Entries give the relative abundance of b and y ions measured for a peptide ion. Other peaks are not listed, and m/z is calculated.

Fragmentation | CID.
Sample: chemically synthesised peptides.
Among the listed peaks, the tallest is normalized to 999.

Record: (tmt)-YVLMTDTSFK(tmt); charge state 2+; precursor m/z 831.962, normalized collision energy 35
376.276 (170) = y1
393.234 (430) = b1
464.253 (110) = y6(2+)
492.302 (509) = b2
523.344 (140) = y2
605.386 (529) = b3
610.376 (150) = y3
711.424 (999) = y4
736.427 (350) = b4
837.474 (40) = b5
927.498 (480) = y6
952.501 (729) = b6
1053.549 (80) = b7
1058.539 (519) = y7
1140.581 (60) = b8
1171.623 (509) = y8
1270.691 (330) = y9
1287.649 (30) = b9

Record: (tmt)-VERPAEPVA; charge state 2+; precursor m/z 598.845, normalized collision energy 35
189.123 (10) = y2
286.176 (110) = y3
329.239 (50) = b1
391.740 (110) = b5(2+)
456.261 (999) = b6(2+)
458.281 (100) = b2
504.787 (320) = b7(2+)
554.322 (569) = b8(2+)
583.309 (50) = y6
614.382 (70) = b3
739.410 (80) = y7
782.472 (20) = b5
868.452 (100) = y8
911.515 (150) = b6

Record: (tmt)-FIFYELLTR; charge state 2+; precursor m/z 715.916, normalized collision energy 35
276.167 (30) = y2
377.239 (519) = b1
389.251 (30) = y3
490.323 (370) = b2
502.335 (749) = y4
631.377 (80) = y5
637.391 (340) = b3
794.441 (240) = y6
800.454 (230) = b4
929.497 (999) = b5
941.509 (649) = y7
1042.581 (500) = b6
1054.593 (609) = y8
1155.665 (240) = b7
1256.713 (120) = b8

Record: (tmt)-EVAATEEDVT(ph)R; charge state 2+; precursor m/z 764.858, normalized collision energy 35
356.133 (30) = y2
359.213 (150) = b1
455.201 (100) = y3
458.281 (130) = b2
465.184 (30) = y7(2+)
529.318 (150) = b3
570.228 (100) = y4
600.355 (130) = b4
699.271 (110) = y5
701.403 (190) = b5
828.313 (10) = y6
830.446 (270) = b6
929.361 (50) = y7
959.488 (230) = b7
1000.398 (60) = y8
1071.435 (90) = y9
1074.515 (999) = b8
1170.504 (50) = y10
1173.584 (250) = b9

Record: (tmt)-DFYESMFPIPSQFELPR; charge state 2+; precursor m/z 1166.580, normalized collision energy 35
345.197 (50) = b1
385.256 (40) = y3
492.266 (90) = b2
514.298 (20) = y4
655.329 (160) = b3
661.367 (40) = y5
784.371 (310) = b4
789.425 (20) = y6
871.404 (280) = b5
876.457 (30) = y7
973.510 (849) = y8
994.485 (10) = y16(2+)
1002.444 (440) = b6
1086.594 (60) = y9
1149.512 (529) = b7
1183.647 (999) = y10
1246.565 (110) = b8
1330.715 (450) = y11
1359.649 (490) = b9
1461.756 (160) = y12
1543.734 (10) = b11
1548.788 (340) = y13
1671.793 (20) = b12
1677.830 (120) = y14
1818.861 (10) = b13
1840.894 (80) = y15
1947.904 (50) = b14
1987.962 (50) = y16

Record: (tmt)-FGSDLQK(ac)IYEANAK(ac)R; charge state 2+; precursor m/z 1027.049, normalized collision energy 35
345.224 (40) = y2
377.239 (90) = b1
416.262 (40) = y3
434.260 (60) = b2
503.769 (30) = y8(2+)
521.292 (80) = b3
524.287 (60) = b7(2+)
530.305 (70) = y4
601.342 (330) = y5
636.319 (999) = b4
730.384 (140) = y6
749.403 (170) = b5
810.423 (10) = y13(2+)
819.422 (30) = b12(2+)
854.941 (60) = b13(2+)
877.462 (320) = b6
893.448 (539) = y7
1006.532 (300) = y8
1047.567 (410) = b7
1160.651 (460) = b8
1176.637 (220) = y9
1304.696 (150) = y10
1323.715 (130) = b9
1417.780 (749) = y11
1452.757 (240) = b10
1523.794 (70) = b11
1532.807 (50) = y12
1619.839 (20) = y13
1637.837 (40) = b12
1676.860 (100) = y14
1708.874 (50) = b13
1878.980 (70) = b14

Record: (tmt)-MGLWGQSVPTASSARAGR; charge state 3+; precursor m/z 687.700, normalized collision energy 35
230.143 (292) = y4(2+)
232.140 (15) = y2
303.178 (77) = y3
361.211 (138) = b1
388.212 (61) = y8(2+)
418.232 (184) = b2
438.736 (15) = y9(2+)
459.279 (46) = y4
530.316 (138) = y5
531.316 (753) = b3
536.797 (169) = y11(2+)
580.313 (31) = y12(2+)
617.348 (138) = y6
672.853 (538) = y14(2+)
704.380 (169) = y7
717.396 (784) = b4
765.892 (15) = y15(2+)
774.417 (353) = b5
775.417 (200) = y8
822.434 (77) = y16(2+)
850.945 (369) = y17(2+)
876.465 (92) = y9
902.476 (323) = b6
915.480 (108) = b16(2+)
943.991 (400) = b17(2+)
973.517 (999) = y10
989.508 (446) = b7
1072.586 (61) = y11
1088.576 (415) = b8
1159.618 (15) = y12

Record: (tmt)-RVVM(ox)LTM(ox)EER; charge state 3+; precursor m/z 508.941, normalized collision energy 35
175.119 (125) = y1
304.162 (874) = y2
473.291 (125) = b6(2+)
546.809 (250) = b7(2+)
580.240 (250) = y4
611.330 (999) = b8(2+)
675.852 (250) = b9(2+)

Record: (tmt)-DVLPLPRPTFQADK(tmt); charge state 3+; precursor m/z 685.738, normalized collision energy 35
345.197 (280) = b1
345.703 (40) = y4(2+)
376.276 (470) = y1
444.266 (300) = b2
491.303 (60) = y2
510.824 (130) = b7(2+)
518.287 (30) = y7(2+)
557.350 (450) = b3
559.350 (20) = b8(2+)
562.340 (100) = y3
609.874 (30) = b9(2+)
644.864 (130) = y9(2+)
654.402 (220) = b4
690.398 (30) = y4
701.406 (30) = y10(2+)
747.438 (60) = b11(2+)
749.933 (949) = y11(2+)
767.486 (250) = b5
782.956 (60) = b12(2+)
806.475 (350) = y12(2+)
837.467 (60) = y5
840.470 (999) = b13(2+)
856.009 (579) = y13(2+)
864.539 (10) = b6
938.514 (20) = y6
1020.640 (10) = b7
1035.567 (210) = y7

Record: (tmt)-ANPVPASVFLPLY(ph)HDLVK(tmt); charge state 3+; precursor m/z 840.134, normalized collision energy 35
238.176 (10) = y2(2+)
301.207 (20) = b1
376.276 (270) = y1
415.250 (90) = b2
420.761 (40) = y5(2+)
475.344 (180) = y2
512.303 (50) = b3
542.276 (130) = y6(2+)
588.428 (270) = y3
598.818 (60) = y7(2+)
611.371 (519) = b4
647.344 (999) = y8(2+)
703.455 (460) = y4
708.424 (20) = b5
777.420 (120) = y10(2+)
779.461 (90) = b6
826.954 (60) = y11(2+)
866.493 (90) = b7
870.470 (30) = y12(2+)
905.989 (40) = y13(2+)
908.473 (60) = b14(2+)
954.515 (130) = y14(2+)
965.562 (310) = b8
1004.049 (20) = y15(2+)
1022.529 (180) = b16(2+)
1052.576 (80) = y16(2+)
1072.063 (230) = b17(2+)
1083.544 (80) = y6
1109.597 (20) = y17(2+)
1112.630 (360) = b9
1196.628 (70) = y7
1225.714 (749) = b10
1293.681 (430) = y8
1406.765 (40) = y9
1435.851 (20) = b12
1553.833 (20) = y10
1678.881 (20) = b13

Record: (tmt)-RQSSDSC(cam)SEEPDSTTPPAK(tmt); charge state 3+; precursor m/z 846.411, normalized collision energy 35
272.686 (20) = y3(2+)
321.213 (140) = y4(2+)
376.276 (60) = y1
402.214 (160) = b5(2+)
447.313 (50) = y2
465.777 (10) = y7(2+)
525.745 (20) = b7(2+)
544.366 (180) = y3
569.261 (20) = b8(2+)
571.816 (30) = y9(2+)
633.783 (140) = b9(2+)
641.418 (999) = y4
698.304 (490) = b10(2+)
742.466 (150) = y5
746.830 (30) = b11(2+)
803.421 (140) = b5
804.344 (899) = b12(2+)
867.906 (30) = y14(2+)
890.453 (30) = b6
898.384 (150) = b14(2+)
930.546 (330) = y7
948.908 (559) = b15(2+)
997.434 (20) = b16(2+)
1045.573 (10) = y8
1081.479 (20) = b18(2+)
1142.625 (140) = y9
1266.558 (40) = b9
1271.668 (10) = y10
1395.601 (100) = b10
1734.805 (30) = y14
1896.808 (30) = b15